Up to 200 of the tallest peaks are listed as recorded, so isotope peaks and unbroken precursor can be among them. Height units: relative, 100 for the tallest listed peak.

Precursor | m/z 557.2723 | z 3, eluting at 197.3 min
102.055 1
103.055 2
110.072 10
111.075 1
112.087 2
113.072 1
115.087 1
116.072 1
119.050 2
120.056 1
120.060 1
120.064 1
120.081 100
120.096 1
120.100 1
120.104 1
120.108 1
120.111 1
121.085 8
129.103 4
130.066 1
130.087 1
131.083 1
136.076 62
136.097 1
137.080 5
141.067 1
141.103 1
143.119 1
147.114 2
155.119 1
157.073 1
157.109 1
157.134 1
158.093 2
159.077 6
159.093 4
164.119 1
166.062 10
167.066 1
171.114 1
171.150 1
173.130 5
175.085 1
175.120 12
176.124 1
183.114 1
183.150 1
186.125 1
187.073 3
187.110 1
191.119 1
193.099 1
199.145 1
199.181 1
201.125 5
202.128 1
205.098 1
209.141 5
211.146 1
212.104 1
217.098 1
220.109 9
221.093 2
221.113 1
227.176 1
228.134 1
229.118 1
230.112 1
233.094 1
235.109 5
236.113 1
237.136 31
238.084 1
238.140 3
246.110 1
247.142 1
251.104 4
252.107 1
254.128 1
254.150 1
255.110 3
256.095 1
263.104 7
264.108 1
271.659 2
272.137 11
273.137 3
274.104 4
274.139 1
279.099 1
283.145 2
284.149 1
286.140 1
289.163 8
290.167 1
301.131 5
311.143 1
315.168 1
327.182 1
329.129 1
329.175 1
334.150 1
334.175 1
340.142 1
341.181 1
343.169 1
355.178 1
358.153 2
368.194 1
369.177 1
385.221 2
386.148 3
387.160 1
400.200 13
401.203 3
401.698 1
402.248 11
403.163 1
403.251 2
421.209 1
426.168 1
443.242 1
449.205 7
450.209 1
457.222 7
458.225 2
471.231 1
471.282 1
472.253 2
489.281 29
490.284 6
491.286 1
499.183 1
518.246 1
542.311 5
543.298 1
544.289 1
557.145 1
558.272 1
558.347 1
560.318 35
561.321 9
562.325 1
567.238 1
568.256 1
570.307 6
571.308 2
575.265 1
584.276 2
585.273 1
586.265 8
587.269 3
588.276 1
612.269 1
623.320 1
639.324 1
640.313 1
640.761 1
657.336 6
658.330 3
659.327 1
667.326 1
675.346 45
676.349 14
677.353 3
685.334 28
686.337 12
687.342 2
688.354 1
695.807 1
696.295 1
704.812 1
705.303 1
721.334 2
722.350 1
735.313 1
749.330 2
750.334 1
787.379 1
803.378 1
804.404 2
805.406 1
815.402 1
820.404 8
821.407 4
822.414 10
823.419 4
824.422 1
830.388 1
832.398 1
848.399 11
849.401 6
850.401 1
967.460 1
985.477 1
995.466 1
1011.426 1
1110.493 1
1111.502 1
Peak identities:
175.120 y(1)
289.163 y(2)
402.248 y(3)
489.281 y(4)
560.318 y(5)
675.346 y(6)
822.414 y(7)
985.477 y(8)
237.136 b(2)
400.200 b(3)
457.222 b(4)
229.118 b(4)++
570.307 b(5)
685.334 b(6)
343.169 b(6)++
848.399 b(7)
995.466 b(8)
1110.493 b(9)
157.109 y(1)-H2O
158.093 y(1)-NH3
272.137 y(2)-NH3
385.221 y(3)-NH3
472.253 y(4)-NH3
542.311 y(5)-H2O
271.659 y(5)-H2O++
657.336 y(6)-H2O
329.175 y(6)-H2O++
804.404 y(7)-H2O
967.460 y(8)-H2O
220.109 b(4)-H2O++
667.326 b(6)-H2O
830.388 b(7)-H2O
209.141 a(2)
820.404 a(7)
131.083 int AS-CO
141.067 int AS-H2O
143.119 int GL-CO
159.077 int AS
171.114 int GL
173.130 int SI-CO
183.114 int SI-H2O
187.073 int DA
193.099 int YG-CO
201.125 int SI
221.093 int YG
228.134 int IN
235.109 int FD-CO
251.104 int DY-CO
256.095 int DAS-H2O
263.104 int FD
273.137 int HY-CO
274.104 int DAS
279.099 int DY
283.145 int YF-CO
286.140 int GLD
301.131 int HY
311.143 int YF
315.168 int SIN
358.153 int HYG
426.168 int DYF
449.205 int YGLD
110.072 H immonium
112.087 R-NH3 immonium
120.081 F immonium
136.076 Y immonium
111.075 H immonium M+1
137.080 Y immonium M+1
176.124 y(1) M+1
202.128 int SI M+1
236.113 int FD-CO M+1
238.140 b(2) M+1
252.107 int DY-CO M+1
264.108 int FD M+1
274.139 int HY-CO M+1
284.149 int YF-CO M+1
290.167 y(2) M+1
401.203 b(3) M+1
403.251 y(3) M+1
450.209 int YGLD M+1
458.225 b(4) M+1
490.284 y(4) M+1
491.286 y(4) M+2
561.321 y(5) M+1
562.325 y(5) M+2
571.308 b(5) M+1
676.349 y(6) M+1
677.353 y(6) M+2
686.337 b(6) M+1
687.342 b(6) M+2
805.406 y(7)-H2O M+1
821.407 a(7) M+1
823.419 y(7) M+1
824.422 y(7) M+2
849.401 b(7) M+1
850.401 b(7) M+2
1111.502 b(9) M+1
Rank 1: VHYGLDYFDASINR (secure, 99%)
Modifications: none
Theoretical neutral mass: 1668.7896 Da
Mass error: +3.3 ppm
Bond coverage: 12 of 13
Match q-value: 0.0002
Measured neutral mass: 1668.795 Da
Order taken from the database: V1-H2

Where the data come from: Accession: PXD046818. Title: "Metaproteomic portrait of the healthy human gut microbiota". The sample: organism: human gut metagenome; material: feces; clinical group: healthy. Protease: trypsin. The mass spectrometer used was orbitrap, with HCD as the fragmentation method.